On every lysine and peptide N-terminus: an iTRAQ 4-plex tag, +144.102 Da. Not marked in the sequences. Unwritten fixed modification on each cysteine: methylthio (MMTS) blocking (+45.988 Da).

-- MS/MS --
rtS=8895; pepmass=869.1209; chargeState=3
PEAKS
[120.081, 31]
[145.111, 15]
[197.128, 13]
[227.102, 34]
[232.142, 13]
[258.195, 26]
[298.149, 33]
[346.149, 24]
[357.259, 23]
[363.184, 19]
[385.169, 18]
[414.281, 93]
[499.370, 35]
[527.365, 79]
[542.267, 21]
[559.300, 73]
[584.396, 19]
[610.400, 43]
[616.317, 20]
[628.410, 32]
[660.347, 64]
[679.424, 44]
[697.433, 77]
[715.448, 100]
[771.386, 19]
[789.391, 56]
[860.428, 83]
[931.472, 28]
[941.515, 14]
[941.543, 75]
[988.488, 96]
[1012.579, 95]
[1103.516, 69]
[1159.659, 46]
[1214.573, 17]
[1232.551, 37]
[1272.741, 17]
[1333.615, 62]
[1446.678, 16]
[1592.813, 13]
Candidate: LVGITSPEAFLTEDGAAETPVMGR [0.99]
Backbone bonds with an ion: 20 of 23
From protein: Translation initiation factor IF-2 (infB, B7J4D4)
Protein positions: 352-375
Organism: Acidithiobacillus ferrooxidans
Measured neutral mass: 2604.341 Da
Annotated peaks: immonium F (120.081); cleaved tag (145.111); PV internal (197.128); PE internal (227.102); y2 (232.142); b1 (258.195); y3-NH3 (346.149); b2 (357.259); y3 (363.184); SPEA internal (385.169); b3 (414.281); a4 (499.370); b4 (527.365); y5-NH3 (542.267); y5 (559.300); b5-H2O (610.400); b5 (628.410); y6 (660.347); b6-H2O (697.433); b6 (715.448); y7-H2O (771.386); y7 (789.391); y8 (860.428); y9 (931.472); b8 (941.543); y10 (988.488); b9 (1012.579); y11 (1103.516); b10 (1159.659); y12 (1232.551); b11 (1272.741); y13 (1333.615); y14 (1446.678)

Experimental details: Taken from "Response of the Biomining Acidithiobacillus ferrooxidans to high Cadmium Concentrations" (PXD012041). Material from Acidithiobacillus ferrooxidans ATCC 53993 was analysed. Recorded for this sample: strain: ATCC 53993; material: cells; itraq mix: control (114), adapted to 100 mM CdSO4 (115), 60 min shock in 75 mM CdSO4 (116). The digestion used trypsin. Source instrument: TripleTOF 5600.